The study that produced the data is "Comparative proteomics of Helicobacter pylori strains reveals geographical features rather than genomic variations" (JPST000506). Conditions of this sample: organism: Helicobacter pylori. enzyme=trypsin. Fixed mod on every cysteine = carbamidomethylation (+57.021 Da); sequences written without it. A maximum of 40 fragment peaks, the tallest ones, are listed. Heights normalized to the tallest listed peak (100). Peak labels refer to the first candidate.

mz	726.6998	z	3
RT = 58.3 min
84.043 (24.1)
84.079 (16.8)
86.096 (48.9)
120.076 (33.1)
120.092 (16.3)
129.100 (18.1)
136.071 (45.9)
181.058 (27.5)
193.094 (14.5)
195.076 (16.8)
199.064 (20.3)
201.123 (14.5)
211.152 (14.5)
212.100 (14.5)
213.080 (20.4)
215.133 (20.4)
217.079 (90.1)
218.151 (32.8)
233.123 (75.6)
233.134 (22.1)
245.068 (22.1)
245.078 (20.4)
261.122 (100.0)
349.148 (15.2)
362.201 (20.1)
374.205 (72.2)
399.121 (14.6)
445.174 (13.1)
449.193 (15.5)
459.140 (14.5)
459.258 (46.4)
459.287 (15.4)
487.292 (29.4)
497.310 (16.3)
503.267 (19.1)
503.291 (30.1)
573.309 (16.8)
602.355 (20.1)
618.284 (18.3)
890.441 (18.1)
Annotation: 374.21 (internal PYL); 86.10 (imm L/I); 218.15 (y2); 503.29 (y5); 487.29 (internal PYLI); 84.04 (imm E-H2O); 245.08 (b2); 602.36 (y6); 618.28 (y11++); 129.10 (y1-H2O); 890.44 (y8); 84.08 (imm K-NH3); 201.12 (y2-NH3)
Matches:
- DEVPYLILETDCQVGDIAK | 0.90
Modifications: only the fixed ones
Molecular formula: C95H152N22O34S
Bond coverage: 6 of 18
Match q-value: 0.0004
Measured neutral mass: 2177.078 Da
Order taken from the database: D1-E2, V3-L8, E9-D11, C12-Q13, G15-I17, A18-K19